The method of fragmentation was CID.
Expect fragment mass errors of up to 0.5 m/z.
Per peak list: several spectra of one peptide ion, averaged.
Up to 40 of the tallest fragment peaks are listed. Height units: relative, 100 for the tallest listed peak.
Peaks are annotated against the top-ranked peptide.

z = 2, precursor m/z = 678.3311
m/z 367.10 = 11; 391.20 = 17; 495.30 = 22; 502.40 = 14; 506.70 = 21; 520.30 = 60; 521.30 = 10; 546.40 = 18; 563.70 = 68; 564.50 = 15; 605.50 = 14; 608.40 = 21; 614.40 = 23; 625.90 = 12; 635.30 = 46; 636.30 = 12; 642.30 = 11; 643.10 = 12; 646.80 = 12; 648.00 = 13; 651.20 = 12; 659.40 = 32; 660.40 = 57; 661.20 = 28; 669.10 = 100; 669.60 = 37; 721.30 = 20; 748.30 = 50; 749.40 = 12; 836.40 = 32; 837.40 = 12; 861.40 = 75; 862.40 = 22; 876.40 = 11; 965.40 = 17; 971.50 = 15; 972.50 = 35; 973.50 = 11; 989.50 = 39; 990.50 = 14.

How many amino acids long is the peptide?
12 amino acid residues.

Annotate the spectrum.
391.20 -> y3; 520.30 -> y4; 635.30 -> y5; 748.30 -> y6; 861.40 -> y7; 989.50 -> y8; 563.70 -> y9^2+; 614.40 -> y10^2+; 367.10 -> b4; 495.30 -> b5; 608.40 -> b6; 721.30 -> b7; 836.40 -> b8; 965.40 -> b9; 971.50 -> y8-18; 669.10 -> parent-18^2+; 521.30 -> y4 iso1; 636.30 -> y5 iso1; 749.40 -> y6 iso1; 837.40 -> b8 iso1; 862.40 -> y7 iso1; 990.50 -> y8 iso1

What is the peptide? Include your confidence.
GATHQLLDESER
Match confidence: high, 99%

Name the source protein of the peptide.
Probable T-complex protein 1 subunit beta (cct2, Q10147), residues 373 to 384.

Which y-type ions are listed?
y3, y4, y5, y6, y7, y8, y9 and y10.